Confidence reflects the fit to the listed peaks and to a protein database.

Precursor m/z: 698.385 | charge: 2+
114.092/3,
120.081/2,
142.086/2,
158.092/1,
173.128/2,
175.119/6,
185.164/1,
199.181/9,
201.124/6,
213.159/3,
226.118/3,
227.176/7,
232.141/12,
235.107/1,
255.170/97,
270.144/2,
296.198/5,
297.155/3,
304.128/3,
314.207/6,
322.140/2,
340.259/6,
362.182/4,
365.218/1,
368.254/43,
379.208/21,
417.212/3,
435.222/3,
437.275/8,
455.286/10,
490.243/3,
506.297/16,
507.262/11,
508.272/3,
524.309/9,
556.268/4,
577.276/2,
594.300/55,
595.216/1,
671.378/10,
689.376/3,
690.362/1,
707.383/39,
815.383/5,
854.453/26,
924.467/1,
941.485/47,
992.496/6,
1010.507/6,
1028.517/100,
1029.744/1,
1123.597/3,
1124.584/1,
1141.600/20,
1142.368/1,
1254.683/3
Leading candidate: [Acetyl]-VLLSSFLSQFGR, 99%
Modified residues: acetylation on the N-terminus
Monoisotopic mass: 1394.7558 Da
Precursor neutral mass: 1394.755 Da
Peak annotations: 175.119 is y_1, 232.141 is y_2, 379.208 is y_3, 507.262 is y_4, 594.300 is y_5, 707.383 is y_6, 854.453 is y_7, 941.485 is y_8, 1028.517 is y_9, 1141.600 is y_10, 1254.683 is y_11, 142.086 is b_1, 255.170 is b_2, 368.254 is b_3, 455.286 is b_4, 158.092 is y_1-NH3, 362.182 is y_3-NH3, 490.243 is y_4-NH3, 577.276 is y_5-NH3, 690.362 is y_6-NH3, 1010.507 is y_9-H2O, 1123.597 is y_10-H2O, 1124.584 is y_10-NH3, 437.275 is b_4-H2O, 524.309 is b_5-H2O, 671.378 is b_6-H2O, 114.092 is a_1, 227.176 is a_2, 340.259 is a_3, 173.128 is internal-LS-CO, 201.124 is internal-LS, 235.107 is internal-SF, 296.198 is internal-LLS-H2O, 304.128 is internal-SSF-H2O, 314.207 is internal-LLS, 322.140 is internal-SSF, 435.222 is internal-LSSF, 120.081 is imm F

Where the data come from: Derived from Homo sapiens. Proteins were proteolysed with trypsin. Spectra were acquired by HCD fragmentation.